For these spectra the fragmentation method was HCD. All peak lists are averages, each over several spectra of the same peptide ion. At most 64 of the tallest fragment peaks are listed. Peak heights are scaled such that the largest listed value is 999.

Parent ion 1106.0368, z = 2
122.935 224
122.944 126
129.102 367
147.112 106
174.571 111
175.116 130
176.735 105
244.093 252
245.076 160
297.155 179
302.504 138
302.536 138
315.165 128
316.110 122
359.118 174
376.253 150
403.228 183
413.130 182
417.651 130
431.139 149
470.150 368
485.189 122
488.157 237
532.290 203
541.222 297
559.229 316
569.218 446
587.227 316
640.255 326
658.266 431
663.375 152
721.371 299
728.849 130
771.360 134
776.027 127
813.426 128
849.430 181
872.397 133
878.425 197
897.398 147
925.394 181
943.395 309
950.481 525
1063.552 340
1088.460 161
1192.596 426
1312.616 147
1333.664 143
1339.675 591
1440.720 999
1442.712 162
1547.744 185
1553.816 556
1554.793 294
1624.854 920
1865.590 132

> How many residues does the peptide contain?
Peptide length = 20 residues.

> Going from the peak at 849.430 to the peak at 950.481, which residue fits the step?
Observed 101.051, residue mass 101.048, matched to threonine (T).

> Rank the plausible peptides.
EDADGVALTFELTQSEETKK (prob. 99%)

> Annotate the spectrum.
129.102 is y1-H2O, 147.112 is y1, 244.093 is int(ADG), 245.076 is b2, 316.110 is b3, 359.118 is int(DADG), 376.253 is y3, 413.130 is b4-H2O, 431.139 is b4, 470.150 is b5-H2O, 488.157 is b5, 559.229 is a6, 569.218 is b6-H2O, 587.227 is b6, 640.255 is b7-H2O, 658.266 is b7, 721.371 is y6, 771.360 is b8, 849.430 is y7, 872.397 is b9, 950.481 is y8, 1063.552 is y9, 1192.596 is y10, 1339.675 is y11, 1440.720 is y12, 1553.816 is y13, 1624.854 is y14

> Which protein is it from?
Putative glucose-6-phosphate 1-epimerase (yeaD, P39173), residues 110 to 129.